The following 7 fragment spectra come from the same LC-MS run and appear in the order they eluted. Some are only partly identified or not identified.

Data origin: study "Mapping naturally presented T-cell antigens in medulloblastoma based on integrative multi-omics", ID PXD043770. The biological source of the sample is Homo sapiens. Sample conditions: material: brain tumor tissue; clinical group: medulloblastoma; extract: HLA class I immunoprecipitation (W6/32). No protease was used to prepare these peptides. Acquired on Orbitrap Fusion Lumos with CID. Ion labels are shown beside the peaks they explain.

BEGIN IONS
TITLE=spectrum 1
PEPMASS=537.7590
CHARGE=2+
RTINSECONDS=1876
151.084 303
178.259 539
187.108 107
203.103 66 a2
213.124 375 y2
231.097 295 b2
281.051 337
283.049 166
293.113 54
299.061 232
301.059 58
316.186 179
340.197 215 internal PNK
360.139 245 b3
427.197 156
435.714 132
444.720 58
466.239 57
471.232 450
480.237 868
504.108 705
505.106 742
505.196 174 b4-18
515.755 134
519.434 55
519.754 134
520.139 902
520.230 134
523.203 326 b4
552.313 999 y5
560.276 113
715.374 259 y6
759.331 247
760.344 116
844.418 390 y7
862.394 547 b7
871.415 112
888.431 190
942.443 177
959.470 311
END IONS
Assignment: TEEYPNKPP [99%]
Modified residues: none
Calculated mass: 1073.5029 Da
Precursor error: +0.5 ppm
Backbone bonds with an ion: 4 of 8
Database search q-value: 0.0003
Measured neutral mass: 1073.503 Da

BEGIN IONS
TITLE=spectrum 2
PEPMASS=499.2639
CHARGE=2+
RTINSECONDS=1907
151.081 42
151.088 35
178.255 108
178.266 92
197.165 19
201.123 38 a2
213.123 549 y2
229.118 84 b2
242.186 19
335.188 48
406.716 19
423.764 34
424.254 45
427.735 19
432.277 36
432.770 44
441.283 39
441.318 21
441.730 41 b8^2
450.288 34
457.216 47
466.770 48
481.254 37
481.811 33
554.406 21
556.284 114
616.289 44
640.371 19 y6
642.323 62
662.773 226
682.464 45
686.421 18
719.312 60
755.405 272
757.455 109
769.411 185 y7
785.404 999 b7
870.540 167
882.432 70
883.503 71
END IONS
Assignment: VEEKEGIPP [95%]
Modified residues: none
Calculated mass: 996.5128 Da
Precursor error: +0.5 ppm
Backbone bonds with an ion: 4 of 8
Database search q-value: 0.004
Measured neutral mass: 996.513 Da
Likely interfering peptide: KLAKLQAQV [z=2] - b2 242.186, b4 441.318, b5 554.406, b6 682.464, y6 686.421, y7 757.455, y8 870.540

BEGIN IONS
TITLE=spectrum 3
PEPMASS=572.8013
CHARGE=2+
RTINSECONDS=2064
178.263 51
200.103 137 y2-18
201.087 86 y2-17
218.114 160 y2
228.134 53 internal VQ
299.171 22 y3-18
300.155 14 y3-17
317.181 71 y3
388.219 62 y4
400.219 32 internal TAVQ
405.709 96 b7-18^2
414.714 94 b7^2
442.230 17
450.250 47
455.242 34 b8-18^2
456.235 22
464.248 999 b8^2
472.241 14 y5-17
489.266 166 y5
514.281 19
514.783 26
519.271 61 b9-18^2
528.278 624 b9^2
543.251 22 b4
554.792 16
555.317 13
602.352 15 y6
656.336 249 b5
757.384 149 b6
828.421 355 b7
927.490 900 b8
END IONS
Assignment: REQEITAVQA [99%]
Modified residues: none
Calculated mass: 1143.5884 Da
Precursor error: -0.3 ppm
Backbone bonds with an ion: 6 of 9
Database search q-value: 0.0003
Measured neutral mass: 1143.588 Da

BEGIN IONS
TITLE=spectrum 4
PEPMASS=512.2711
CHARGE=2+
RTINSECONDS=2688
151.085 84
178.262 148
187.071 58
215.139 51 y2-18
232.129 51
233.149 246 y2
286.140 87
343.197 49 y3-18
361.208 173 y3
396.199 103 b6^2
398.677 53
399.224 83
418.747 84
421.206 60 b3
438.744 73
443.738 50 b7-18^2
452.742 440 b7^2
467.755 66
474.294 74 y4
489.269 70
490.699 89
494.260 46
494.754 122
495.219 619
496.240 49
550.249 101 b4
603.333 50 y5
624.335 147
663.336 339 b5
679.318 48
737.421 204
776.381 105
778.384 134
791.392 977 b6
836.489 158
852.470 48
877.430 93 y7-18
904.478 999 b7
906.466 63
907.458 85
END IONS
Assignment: KYEELQIT [90%]
Modified residues: none
Calculated mass: 1022.5284 Da
Precursor error: -0.8 ppm
Backbone bonds with an ion: 5 of 7
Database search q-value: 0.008
Measured neutral mass: 1022.528 Da

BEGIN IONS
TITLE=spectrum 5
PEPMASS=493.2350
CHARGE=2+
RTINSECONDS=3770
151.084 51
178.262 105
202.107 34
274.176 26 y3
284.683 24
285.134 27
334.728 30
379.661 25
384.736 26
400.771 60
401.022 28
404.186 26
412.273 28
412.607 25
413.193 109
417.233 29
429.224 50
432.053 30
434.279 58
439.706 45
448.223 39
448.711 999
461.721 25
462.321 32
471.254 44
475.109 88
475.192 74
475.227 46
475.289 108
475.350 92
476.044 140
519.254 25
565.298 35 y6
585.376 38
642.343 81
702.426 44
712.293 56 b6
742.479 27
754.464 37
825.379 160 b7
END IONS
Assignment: QEYFGSLAA [55%] or QYSDAFLAA [35%]
Measured neutral mass: 984.455 Da

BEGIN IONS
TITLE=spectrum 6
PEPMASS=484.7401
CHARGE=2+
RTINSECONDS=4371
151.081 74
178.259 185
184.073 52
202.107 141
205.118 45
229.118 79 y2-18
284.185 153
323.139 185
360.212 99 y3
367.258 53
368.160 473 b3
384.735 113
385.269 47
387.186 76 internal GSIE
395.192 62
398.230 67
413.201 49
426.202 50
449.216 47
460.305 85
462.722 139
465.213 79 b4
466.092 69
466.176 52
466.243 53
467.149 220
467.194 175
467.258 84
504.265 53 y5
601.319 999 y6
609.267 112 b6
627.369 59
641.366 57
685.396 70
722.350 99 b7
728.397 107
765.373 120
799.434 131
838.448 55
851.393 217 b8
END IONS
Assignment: GFYPGSIEV [99%]
Modified residues: none
Calculated mass: 967.4651 Da
Precursor error: +0.6 ppm
Backbone bonds with an ion: 5 of 8
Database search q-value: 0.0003
Measured neutral mass: 967.466 Da
Likely interfering peptide: GLASFKSFL [z=2] - y5 641.366, y6 728.397, y7 799.434, b8 838.448

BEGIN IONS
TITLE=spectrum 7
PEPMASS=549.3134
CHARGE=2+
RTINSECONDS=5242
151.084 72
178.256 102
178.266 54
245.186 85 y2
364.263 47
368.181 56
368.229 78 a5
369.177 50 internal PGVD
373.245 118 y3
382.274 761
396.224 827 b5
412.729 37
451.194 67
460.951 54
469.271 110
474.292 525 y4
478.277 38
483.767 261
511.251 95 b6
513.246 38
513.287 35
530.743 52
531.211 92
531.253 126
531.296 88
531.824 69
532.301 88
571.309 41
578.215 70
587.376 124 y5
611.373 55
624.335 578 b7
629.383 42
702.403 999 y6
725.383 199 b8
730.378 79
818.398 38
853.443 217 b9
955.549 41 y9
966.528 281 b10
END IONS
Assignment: AAPGVDLTQLL [99%]
Modified residues: none
Calculated mass: 1096.6128 Da
Precursor error: -0.5 ppm
Backbone bonds with an ion: 7 of 10
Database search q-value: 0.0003
Measured neutral mass: 1096.612 Da